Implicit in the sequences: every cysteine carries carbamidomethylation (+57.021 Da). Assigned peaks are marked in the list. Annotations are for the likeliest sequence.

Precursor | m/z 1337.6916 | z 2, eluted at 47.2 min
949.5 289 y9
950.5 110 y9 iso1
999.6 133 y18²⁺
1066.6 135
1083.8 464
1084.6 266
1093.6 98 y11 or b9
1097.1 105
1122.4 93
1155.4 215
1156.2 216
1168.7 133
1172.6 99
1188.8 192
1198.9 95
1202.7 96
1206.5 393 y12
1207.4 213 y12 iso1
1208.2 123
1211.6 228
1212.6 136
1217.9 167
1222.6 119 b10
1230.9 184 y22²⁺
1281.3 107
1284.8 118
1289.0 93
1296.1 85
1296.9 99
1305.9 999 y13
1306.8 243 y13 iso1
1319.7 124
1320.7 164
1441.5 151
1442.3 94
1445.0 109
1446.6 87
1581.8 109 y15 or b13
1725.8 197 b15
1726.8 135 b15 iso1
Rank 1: TIPYSDRLFEM[Oxidation]VLGSPPDSVPLPK - strong
Error: -1.4 ppm | Share of listed intensity explained: 45% | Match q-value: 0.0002 | Protein: MICOS complex subunit MIC60 (IMMT, F6R6Y0) | Protein positions: 78-101 | Protein's organism: Equus caballus | Stretches of unproven order: T1-I2, P3-D6, R7-E10, L13-S15, P16-K24

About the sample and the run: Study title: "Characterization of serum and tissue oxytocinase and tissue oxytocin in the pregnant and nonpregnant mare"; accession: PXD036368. organism=Equus caballus. Digest: trypsin. The mass spectrometer used for acquisition was Orbitrap Fusion. Low-resolution MS/MS; allow 0.5 m/z on fragment masses.